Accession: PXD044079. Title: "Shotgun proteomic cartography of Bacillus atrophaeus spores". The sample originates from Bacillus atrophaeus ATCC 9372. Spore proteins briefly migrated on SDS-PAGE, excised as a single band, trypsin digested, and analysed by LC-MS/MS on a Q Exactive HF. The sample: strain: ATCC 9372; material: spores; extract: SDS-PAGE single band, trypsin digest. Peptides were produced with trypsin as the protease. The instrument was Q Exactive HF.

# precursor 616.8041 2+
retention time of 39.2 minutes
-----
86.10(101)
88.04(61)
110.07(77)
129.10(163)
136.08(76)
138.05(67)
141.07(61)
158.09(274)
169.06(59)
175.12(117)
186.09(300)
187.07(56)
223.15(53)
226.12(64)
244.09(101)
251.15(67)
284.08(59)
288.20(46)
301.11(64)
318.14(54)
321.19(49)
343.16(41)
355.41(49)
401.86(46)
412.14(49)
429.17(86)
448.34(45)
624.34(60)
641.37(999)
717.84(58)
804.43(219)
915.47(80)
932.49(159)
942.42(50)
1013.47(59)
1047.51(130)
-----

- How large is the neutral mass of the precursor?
  M = (m/z − 1.00728) × 2 = 1231.594 Da.

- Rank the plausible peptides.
  NADQYPQQIR
ID confidence: 0.99

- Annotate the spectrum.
  86.10 is imm L/I; 88.04 is imm D; 136.08 is imm Y; 158.09 is a2; 169.06 is b2-NH3; 175.12 is y1; 186.09 is b2; 187.07 is internal-AD; 226.12 is internal-PQ; 244.09 is internal-DQ; 284.08 is b3-NH3; 288.20 is y2; 301.11 is b3; 321.19 is y5++; 412.14 is b4-NH3; 429.17 is b4; 624.34 is y5-NH3; 641.37 is y5; 804.43 is y6; 915.47 is y7-NH3; 932.49 is y7; 1047.51 is y8

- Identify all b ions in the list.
  b2, b3 and b4.

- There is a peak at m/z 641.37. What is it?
  The m/z 641.37 peak is y5, meaning the last 5 residues (PQQIR), charge 1+.

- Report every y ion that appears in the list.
  y1, y2, y5, y6, y7 and y8.